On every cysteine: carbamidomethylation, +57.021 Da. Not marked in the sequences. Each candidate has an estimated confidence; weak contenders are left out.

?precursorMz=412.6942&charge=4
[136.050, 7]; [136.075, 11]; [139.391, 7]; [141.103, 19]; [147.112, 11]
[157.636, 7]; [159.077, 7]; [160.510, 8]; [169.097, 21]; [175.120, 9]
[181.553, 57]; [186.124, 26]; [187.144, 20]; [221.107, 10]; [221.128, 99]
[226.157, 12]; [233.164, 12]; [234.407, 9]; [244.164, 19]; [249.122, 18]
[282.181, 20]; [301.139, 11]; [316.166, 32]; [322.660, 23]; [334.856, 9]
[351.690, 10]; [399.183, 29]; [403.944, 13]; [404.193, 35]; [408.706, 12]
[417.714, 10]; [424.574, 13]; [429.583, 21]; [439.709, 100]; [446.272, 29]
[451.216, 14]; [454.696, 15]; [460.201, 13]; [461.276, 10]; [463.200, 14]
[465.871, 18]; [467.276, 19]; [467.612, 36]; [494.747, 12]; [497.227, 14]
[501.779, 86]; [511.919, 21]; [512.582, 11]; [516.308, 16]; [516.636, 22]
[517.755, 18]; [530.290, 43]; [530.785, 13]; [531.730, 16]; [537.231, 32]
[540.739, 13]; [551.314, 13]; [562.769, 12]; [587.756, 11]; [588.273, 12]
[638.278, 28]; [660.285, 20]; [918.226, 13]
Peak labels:
159.08	b(2)
175.12	y(1)
399.18	y(6)++
454.70	y(7)-H2O++
494.75	b(9)++
497.23	y(12)+++
537.23	y(8)++
587.76	y(9)++
638.28	y(10)++
660.29	y(5)
Call: TGTITTFEHAHNM[+31.9898]R [40%]
Neutral mass: 1646.748 Da

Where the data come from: The sample comes from Mus musculus. The sample: strain: immortalized bone-marrow-derived macrophages (iBMDM); material: cells; genotype: wild type; treatment: Pam3CSK4 priming then transfected Kdo2-lipid A (double stimulation); time: 6 h priming then 24 h transfection. Digest: trypsin. Mass spectrometer: LTQ Orbitrap Elite. Fragmentation method: HCD.